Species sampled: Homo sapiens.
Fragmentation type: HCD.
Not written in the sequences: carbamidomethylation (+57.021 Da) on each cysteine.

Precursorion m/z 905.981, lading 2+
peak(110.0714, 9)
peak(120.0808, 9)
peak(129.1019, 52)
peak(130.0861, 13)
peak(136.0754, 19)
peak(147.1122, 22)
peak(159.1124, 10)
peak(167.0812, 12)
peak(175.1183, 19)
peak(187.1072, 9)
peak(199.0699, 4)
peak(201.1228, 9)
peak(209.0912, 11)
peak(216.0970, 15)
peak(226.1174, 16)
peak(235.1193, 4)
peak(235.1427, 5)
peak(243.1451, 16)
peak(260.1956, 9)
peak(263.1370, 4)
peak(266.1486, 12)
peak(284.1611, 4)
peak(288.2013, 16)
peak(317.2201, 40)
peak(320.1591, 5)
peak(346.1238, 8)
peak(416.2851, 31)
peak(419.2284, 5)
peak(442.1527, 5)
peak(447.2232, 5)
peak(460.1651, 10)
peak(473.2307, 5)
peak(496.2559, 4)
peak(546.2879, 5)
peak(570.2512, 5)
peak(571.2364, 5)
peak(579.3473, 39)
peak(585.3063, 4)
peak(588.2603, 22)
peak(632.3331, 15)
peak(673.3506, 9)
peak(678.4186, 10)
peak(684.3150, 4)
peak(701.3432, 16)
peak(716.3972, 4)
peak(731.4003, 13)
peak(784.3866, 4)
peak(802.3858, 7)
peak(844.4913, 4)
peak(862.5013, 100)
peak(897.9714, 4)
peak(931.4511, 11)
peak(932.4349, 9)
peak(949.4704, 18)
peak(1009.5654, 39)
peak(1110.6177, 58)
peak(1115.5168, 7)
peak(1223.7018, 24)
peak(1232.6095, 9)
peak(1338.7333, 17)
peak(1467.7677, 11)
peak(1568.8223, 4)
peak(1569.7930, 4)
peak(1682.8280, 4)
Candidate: KNTEDITFPSVYVGLK
Probability correct: 99%
PTMs: none
Molecular formula: C83H131N19O26
Monoisotopic mass: 1809.9513 Da
Matched intensity: 84%
Cleavages seen: 13 of 15
Protein: Tripartite motif-containing protein 16 (TRIM16, O95361)
Position in protein: 289-304
Organism: Homo sapiens
Order not shown by the fragments: K1-N2, P9-S10
Fragment matches:
147.1122	y1+
260.1956	y2+
317.2201	y3+
416.2851	y4+
579.3473	y5+
678.4186	y6+
862.5013	y8+
1009.5654	y9+
1110.6177	y10+
1223.7018	y11+
1338.7333	y12+
1467.7677	y13+
1568.8223	y14+
243.1451	b2+
473.2307	b4+
588.2603	b5+
701.3432	b6+
802.3858	b7+
949.4704	b8+
1232.6095	b11+
129.1019	y1-H2O+
130.0861	y1-NH3+
844.4913	y8-H2O+
226.1174	b2-NH3+
570.2512	b5-H2O+
571.2364	b5-NH3+
684.3150	b6-NH3+
784.3866	b7-H2O+
931.4511	b8-H2O+
932.4349	b8-NH3+
1115.5168	b10-H2O+
673.3506	a6+
159.1124	internal SV-CO
187.1072	internal SV
216.0970	internal NT
235.1427	internal VY-CO
263.1370	internal VY
266.1486	internal PSV-H2O
284.1611	internal PSV
320.1591	internal YVG
346.1238	internal TED
419.2284	internal VYVG
447.2232	internal PSVY
460.1651	internal NTED
546.2879	internal PSVYV
120.0808	imm(F)
136.0754	imm(Y)